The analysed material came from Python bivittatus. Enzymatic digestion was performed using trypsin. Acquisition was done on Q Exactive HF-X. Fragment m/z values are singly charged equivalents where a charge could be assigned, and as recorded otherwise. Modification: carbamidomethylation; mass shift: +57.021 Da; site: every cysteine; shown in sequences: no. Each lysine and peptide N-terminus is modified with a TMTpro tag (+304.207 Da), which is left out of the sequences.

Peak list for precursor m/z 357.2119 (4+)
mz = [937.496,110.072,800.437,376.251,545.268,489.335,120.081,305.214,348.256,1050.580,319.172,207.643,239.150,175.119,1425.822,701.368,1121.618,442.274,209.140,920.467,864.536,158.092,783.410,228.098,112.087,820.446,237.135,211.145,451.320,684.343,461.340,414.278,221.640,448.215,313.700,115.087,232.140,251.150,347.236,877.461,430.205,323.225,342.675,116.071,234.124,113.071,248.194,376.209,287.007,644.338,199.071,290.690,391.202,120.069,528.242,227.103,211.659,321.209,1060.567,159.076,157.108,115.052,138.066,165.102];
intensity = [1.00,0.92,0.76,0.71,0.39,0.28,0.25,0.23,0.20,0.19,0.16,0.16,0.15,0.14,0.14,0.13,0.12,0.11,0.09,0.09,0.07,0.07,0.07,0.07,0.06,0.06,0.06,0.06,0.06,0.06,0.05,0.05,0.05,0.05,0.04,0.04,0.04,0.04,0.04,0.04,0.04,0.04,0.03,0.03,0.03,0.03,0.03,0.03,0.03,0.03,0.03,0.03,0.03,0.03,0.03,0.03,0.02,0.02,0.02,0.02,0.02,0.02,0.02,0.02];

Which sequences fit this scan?
ALHVRPESGR, confident

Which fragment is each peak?
y1: 175.119
y2: 232.140
y3: 319.172
y4: 448.215
y5: 545.268
y6: 701.368
y7: 800.437
y8: 937.496
y9: 1050.580
b1: 376.251
b2: 489.335
b3++: 313.700
y1-H2O: 157.108
y1-NH3: 158.092
y4-H2O: 430.205
y5-NH3: 528.242
y6-NH3: 684.343
y6-NH3++: 342.675
y7-NH3: 783.410
y8-NH3: 920.467
b5-NH3: 864.536
a1: 348.256
a2: 461.340
prec: 1425.822
HV-CO internal: 209.140
PE internal: 227.103
HV internal: 237.135
LH internal: 251.150
imm H: 110.072
imm R-NH3: 112.087
intact tag: 305.214